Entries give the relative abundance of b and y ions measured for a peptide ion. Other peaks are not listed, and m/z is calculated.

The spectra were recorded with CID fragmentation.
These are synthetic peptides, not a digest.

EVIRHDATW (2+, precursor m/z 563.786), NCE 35
(205.097 23) = y1;
(229.118 5) = b2;
(306.145 42) = y2;
(315.138 1) = y5²⁺;
(318.185 1) = b5²⁺;
(342.202 2) = b3;
(375.698 7) = b6²⁺;
(377.182 6) = y3;
(393.188 2) = y6²⁺;
(411.217 42) = b7²⁺;
(449.730 16) = y7²⁺;
(461.741 100) = b8²⁺;
(492.209 3) = y4;
(498.303 13) = b4;
(499.264 15) = y8²⁺;
(629.268 8) = y5;
(635.362 17) = b5;
(750.389 24) = b6;
(785.369 14) = y6;
(821.426 56) = b7;
(898.453 12) = y7;
(922.474 21) = b8;
(997.521 1) = y8

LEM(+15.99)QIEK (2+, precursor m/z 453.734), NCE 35
(147.113 6) = y1;
(243.134 32) = b2;
(259.153 2) = y4²⁺;
(276.155 12) = y2;
(332.670 3) = y5²⁺;
(389.239 7) = y3;
(390.169 7) = b3;
(397.192 5) = y6²⁺;
(517.298 12) = y4;
(518.228 9) = b4;
(631.312 8) = b5;
(664.333 100) = y5;
(760.355 10) = b6;
(793.376 24) = y6

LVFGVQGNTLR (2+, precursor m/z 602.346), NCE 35
(175.119 1) = y1;
(213.160 5) = b2;
(288.203 2) = y2;
(344.690 1) = y6²⁺;
(360.228 3) = b3;
(389.251 5) = y3;
(394.225 2) = y7²⁺;
(417.250 7) = b4;
(422.735 1) = y8²⁺;
(496.270 100) = y9²⁺;
(503.294 4) = y4;
(516.318 14) = b5;
(545.804 3) = y10²⁺;
(560.315 30) = y5;
(644.377 9) = b6;
(688.374 37) = y6;
(701.398 2) = b7;
(787.442 6) = y7;
(815.441 1) = b8;
(844.464 16) = y8;
(916.489 1) = b9;
(991.532 17) = y9;
(1029.573 2) = b10;
(1090.600 1) = y10

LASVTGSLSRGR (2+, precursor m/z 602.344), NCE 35
(175.119 4) = y1;
(185.128 10) = b2;
(232.140 11) = y2;
(272.160 15) = b3;
(338.198 2) = y6²⁺;
(366.709 7) = y7²⁺;
(371.229 8) = b4;
(388.242 4) = y3;
(417.233 13) = y8²⁺;
(466.767 18) = y9²⁺;
(472.277 10) = b5;
(475.274 11) = y4;
(486.777 1) = b10²⁺;
(510.283 59) = y10²⁺;
(515.288 3) = b11²⁺;
(529.298 10) = b6;
(545.802 39) = y11²⁺;
(588.358 13) = y5;
(616.330 3) = b7;
(675.390 9) = y6;
(729.414 3) = b8;
(732.411 25) = y7;
(816.446 100) = b9;
(833.459 34) = y8;
(932.527 3) = y9;
(972.547 14) = b10;
(1019.559 6) = y10;
(1029.569 15) = b11;
(1090.596 1) = y11

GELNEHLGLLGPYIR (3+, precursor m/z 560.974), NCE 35
(175.119 2) = y1;
(187.071 4) = b2;
(226.137 1) = y3²⁺;
(274.663 22) = y4²⁺;
(288.203 3) = y2;
(300.155 12) = b3;
(303.174 10) = y5²⁺;
(340.654 1) = b6²⁺;
(359.716 21) = y6²⁺;
(397.196 1) = b7²⁺;
(414.198 2) = b4;
(416.258 8) = y7²⁺;
(425.706 16) = b8²⁺;
(444.769 2) = y8²⁺;
(451.266 8) = y3;
(482.248 17) = b9²⁺;
(538.790 51) = b10²⁺;
(543.241 10) = b5;
(548.319 52) = y4;
(567.301 4) = b11²⁺;
(569.840 3) = y10²⁺;
(605.341 100) = y5;
(615.828 1) = b12²⁺;
(634.362 6) = y11²⁺;
(680.300 2) = b6;
(691.383 34) = y12²⁺;
(697.359 2) = b13²⁺;
(718.425 28) = y6;
(747.925 46) = y13²⁺;
(753.901 3) = b14²⁺;
(793.384 3) = b7;
(812.446 1) = y14²⁺;
(831.509 3) = y7;
(850.405 5) = b8;
(888.530 4) = y8;
(963.489 19) = b9;
(1001.614 1) = y9;
(1076.573 6) = b10;
(1133.595 4) = b11;
(1138.673 1) = y10;
(1230.648 1) = b12

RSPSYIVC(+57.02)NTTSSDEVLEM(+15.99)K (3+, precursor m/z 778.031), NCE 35
(244.140 15) = b2;
(294.148 10) = y2;
(296.148 3) = b5²⁺;
(318.175 2) = y5²⁺;
(341.193 18) = b3;
(382.697 8) = y6²⁺;
(402.224 7) = b7²⁺;
(423.191 61) = y3;
(440.210 7) = y7²⁺;
(482.239 27) = b8²⁺;
(536.275 59) = y4;
(539.261 13) = b9²⁺;
(577.766 32) = y10²⁺;
(589.785 45) = b10²⁺;
(591.289 41) = b5;
(628.290 13) = y11²⁺;
(635.343 52) = y5;
(640.309 18) = b11²⁺;
(683.825 72) = b12²⁺;
(685.311 88) = y12²⁺;
(704.373 37) = b6;
(727.341 27) = b13²⁺;
(764.386 30) = y6;
(765.327 18) = y13²⁺;
(784.854 3) = b14²⁺;
(803.441 38) = b7;
(814.861 23) = y14²⁺;
(871.403 38) = y15²⁺;
(879.413 51) = y7;
(898.910 39) = b16²⁺;
(955.452 100) = b17²⁺;
(966.445 38) = y8;
(996.450 22) = y17²⁺;
(1019.973 34) = b18²⁺;
(1044.977 1) = y18²⁺;
(1053.477 45) = y9;
(1077.515 14) = b9;
(1088.493 2) = y19²⁺;
(1154.525 22) = y10;
(1178.562 15) = b10;
(1255.572 23) = y11

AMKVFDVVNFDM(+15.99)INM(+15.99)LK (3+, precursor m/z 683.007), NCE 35
(203.085 1) = b2;
(204.120 1) = y3²⁺;
(215.628 1) = b4²⁺;
(260.197 14) = y2;
(261.141 2) = y4²⁺;
(289.162 1) = b5²⁺;
(331.180 4) = b3;
(391.201 7) = y6²⁺;
(396.210 4) = b7²⁺;
(407.232 16) = y3;
(430.248 9) = b4;
(445.744 9) = b8²⁺;
(448.714 12) = y7²⁺;
(502.765 14) = b9²⁺;
(521.275 68) = y4;
(522.249 69) = y8²⁺;
(576.299 31) = b10²⁺;
(577.317 21) = b5;
(579.270 100) = y9²⁺;
(628.804 45) = y10²⁺;
(633.813 10) = b11²⁺;
(634.359 43) = y5;
(678.339 1) = y11²⁺;
(692.344 11) = b6;
(707.331 9) = b12²⁺;
(735.852 6) = y12²⁺;
(763.873 25) = b13²⁺;
(781.395 30) = y6;
(791.412 67) = b7;
(809.386 7) = y13²⁺;
(820.894 10) = b14²⁺;
(890.480 68) = b8;
(894.412 40) = b15²⁺;
(896.422 67) = y7;
(922.968 5) = y15²⁺;
(950.954 44) = b16²⁺;
(988.488 3) = y16²⁺;
(1004.523 33) = b9;
(1043.490 28) = y8;
(1151.592 8) = b10;
(1157.533 26) = y9;
(1256.601 1) = y10;
(1266.619 3) = b11;
(1413.654 1) = b12;
(1526.738 1) = b13